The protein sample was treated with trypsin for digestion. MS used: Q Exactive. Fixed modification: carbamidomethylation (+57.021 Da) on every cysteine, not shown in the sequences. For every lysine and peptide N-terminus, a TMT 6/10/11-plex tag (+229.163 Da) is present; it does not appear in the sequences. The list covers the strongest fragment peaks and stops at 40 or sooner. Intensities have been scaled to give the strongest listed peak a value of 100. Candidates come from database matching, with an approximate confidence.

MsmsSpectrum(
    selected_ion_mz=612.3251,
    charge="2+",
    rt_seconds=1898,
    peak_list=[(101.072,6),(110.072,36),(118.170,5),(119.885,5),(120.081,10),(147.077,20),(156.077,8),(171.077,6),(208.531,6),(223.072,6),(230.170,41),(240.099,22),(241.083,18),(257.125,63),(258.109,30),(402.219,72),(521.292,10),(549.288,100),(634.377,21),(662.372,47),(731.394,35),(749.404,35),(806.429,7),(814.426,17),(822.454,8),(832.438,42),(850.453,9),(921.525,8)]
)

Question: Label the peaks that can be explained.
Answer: immonium Q 101.072, immonium F 120.081, y1 147.077, whole tag 230.170, y2-H2O 257.125, y2-NH3 258.109, b2 402.219, a3 521.292, b3 549.288, a4 634.377, b4 662.372, b5-H2O 731.394, b5 749.404, a6 822.454, b6-H2O 832.438, b6 850.453

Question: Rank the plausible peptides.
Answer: GDFISTVQQ [almost certain]

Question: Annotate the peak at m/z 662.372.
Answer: m/z 662.372 represents b4, namely the first 4 residues (GDFI), charge 1+.